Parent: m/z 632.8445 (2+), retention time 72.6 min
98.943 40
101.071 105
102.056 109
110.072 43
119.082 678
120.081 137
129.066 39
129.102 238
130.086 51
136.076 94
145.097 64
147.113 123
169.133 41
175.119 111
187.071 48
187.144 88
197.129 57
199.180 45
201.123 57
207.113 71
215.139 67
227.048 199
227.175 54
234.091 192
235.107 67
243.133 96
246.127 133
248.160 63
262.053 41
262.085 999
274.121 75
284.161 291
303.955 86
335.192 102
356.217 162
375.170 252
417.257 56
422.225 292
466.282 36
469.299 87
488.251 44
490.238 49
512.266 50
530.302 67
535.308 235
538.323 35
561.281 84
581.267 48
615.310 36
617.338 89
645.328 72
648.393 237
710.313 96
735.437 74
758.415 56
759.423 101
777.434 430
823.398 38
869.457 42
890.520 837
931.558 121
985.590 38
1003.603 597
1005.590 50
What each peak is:
- 262.085: b2+
- 890.520: y8+
- 1003.603: y9+
- 777.434: y7+
- 422.225: y4+
- 375.170: b3+
- 129.102: y1-H2O+
- 648.393: y6+
- 535.308: y5+
- 234.091: a2+
- 356.217: int(ILE)
- 246.127: int(C(+57.02)I-CO)
- 147.113: y1+
- 102.056: immonium E
- 335.192: y3+
- 759.423: y7-H2O+
- 243.133: int(LE)
- 469.299: int(ILEI)
- 274.121: int(C(+57.02)I)
- 215.139: int(LE-CO)
- 248.160: y2+
- 201.123: int(LS)
- 227.175: int(IL)
- 130.086: y1-NH3+
- 199.180: int(IL-CO)
- 488.251: b4+
- 985.590: y9-H2O+
Match: TC(+57.02)ILEILSSTK
Confidence: 99%
PTMs: carbamidomethylation on C2
Molecular formula: C54H97N13O19S
Matched intensity: 63%
Bonds covered: 9 of 10
Source protein: Titin (Ttn, A2ASS6)
Precursor neutral mass: 1263.674 Da

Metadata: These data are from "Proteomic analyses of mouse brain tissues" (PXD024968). Organism of origin: Mus musculus. The protease here was trypsin. Instrument used: Q Exactive HF. Fragmentation used: HCD.